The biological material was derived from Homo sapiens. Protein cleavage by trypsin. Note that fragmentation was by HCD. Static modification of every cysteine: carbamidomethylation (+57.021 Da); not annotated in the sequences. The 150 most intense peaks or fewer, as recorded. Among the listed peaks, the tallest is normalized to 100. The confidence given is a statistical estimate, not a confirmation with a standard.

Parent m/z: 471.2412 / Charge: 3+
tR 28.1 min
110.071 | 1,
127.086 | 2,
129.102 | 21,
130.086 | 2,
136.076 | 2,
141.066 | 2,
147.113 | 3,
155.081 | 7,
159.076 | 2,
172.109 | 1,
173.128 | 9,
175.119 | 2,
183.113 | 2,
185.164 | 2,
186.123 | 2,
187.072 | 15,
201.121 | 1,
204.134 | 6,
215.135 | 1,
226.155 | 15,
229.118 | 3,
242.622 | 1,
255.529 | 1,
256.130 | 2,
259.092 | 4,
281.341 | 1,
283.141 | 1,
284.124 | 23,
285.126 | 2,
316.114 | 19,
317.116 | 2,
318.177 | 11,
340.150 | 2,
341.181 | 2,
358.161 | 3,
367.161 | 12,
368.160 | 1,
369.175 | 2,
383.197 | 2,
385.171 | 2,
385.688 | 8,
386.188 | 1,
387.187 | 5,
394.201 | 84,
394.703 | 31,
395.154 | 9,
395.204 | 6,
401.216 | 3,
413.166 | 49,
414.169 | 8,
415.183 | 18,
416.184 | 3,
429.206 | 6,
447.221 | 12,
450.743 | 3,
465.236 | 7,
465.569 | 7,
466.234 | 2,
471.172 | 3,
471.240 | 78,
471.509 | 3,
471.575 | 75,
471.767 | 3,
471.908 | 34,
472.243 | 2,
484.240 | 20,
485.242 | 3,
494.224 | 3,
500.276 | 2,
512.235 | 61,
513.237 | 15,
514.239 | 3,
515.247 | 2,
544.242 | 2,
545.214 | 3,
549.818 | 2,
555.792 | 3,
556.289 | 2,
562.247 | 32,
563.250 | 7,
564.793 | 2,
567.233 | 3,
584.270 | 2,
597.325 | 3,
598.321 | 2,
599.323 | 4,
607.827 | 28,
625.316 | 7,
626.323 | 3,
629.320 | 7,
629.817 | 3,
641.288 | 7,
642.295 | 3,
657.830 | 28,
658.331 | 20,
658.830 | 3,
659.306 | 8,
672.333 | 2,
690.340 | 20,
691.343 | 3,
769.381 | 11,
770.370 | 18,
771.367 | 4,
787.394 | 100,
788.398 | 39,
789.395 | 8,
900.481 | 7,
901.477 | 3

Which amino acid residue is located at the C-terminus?
Lysine, K.

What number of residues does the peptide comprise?
A total of 13 residues.

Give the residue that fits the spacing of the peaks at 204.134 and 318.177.
The gap equals 114.043 and corresponds to asparagine (N), which has a residue mass of 114.043.

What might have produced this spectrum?
PGEEVIPKDENGK - 0.99

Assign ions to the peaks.
127.086 [a2], 129.102 [y1-H2O], 130.086 [y1-NH3], 147.113 [y1], 155.081 [b2], 159.076 [int. GE-CO], 186.123 [y2-H2O], 187.072 [int. GE], 201.121 [int. EV-CO], 204.134 [y2], 226.155 [int. PK], 229.118 [int. EV], 256.130 [a3], 259.092 [int. EE], 284.124 [b3], 285.126 [b3 M+1], 316.114 [int. GEE], 317.116 [int. GEE M+1], 318.177 [y3], 340.150 [int. EEV-H2O], 341.181 [int. PKD], 358.161 [int. EEV], 385.171 [a4], 385.688 [y7-NH3 2+], 386.188 [y7-NH3 2+ M+1], 394.201 [y7 2+], 394.703 [y7 2+ M+1], 395.154 [b4-H2O], 395.204 [y7 2+ M+2], 413.166 [b4], 414.169 [b4 M+1], 415.183 [int. GEEV], 416.184 [int. GEEV M+1], 429.206 [y4-H2O], 447.221 [y4], 450.743 [y8 2+], 465.236 [precursor-H2O 3+], 465.569 [precursor-NH3 3+], 471.240 [precursor 3+], 471.575 [precursor 3+ M+1], 471.908 [precursor 3+ M+2], 472.243 [precursor 3+ M+3], 484.240 [a5], 485.242 [a5 M+1], 494.224 [b5-H2O], 500.276 [y9 2+], 512.235 [b5], 513.237 [b5 M+1], 514.239 [b5 M+2], 544.242 [y5-H2O], 545.214 [y5-NH3], 555.792 [y10-H2O 2+], 556.289 [y10-H2O 2+ M+1], 562.247 [y5], 563.250 [y5 M+1], 564.793 [y10 2+], 584.270 [int. PKDEN], 597.325 [a6], 625.316 [b6], 626.323 [b6 M+1], 629.320 [y11 2+], 629.817 [y11 2+ M+1], 641.288 [int. PKDENG], 642.295 [int. PKDENG M+1], 657.830 [y12 2+], 658.331 [y12 2+ M+1], 658.830 [y12 2+ M+2], 672.333 [y6-H2O], 690.340 [y6], 691.343 [y6 M+1], 769.381 [y7-H2O], 770.370 [y7-NH3], 771.367 [y7-NH3 M+1], 787.394 [y7], 788.398 [y7 M+1], 789.395 [y7 M+2], 900.481 [y8], 901.477 [y8 M+1]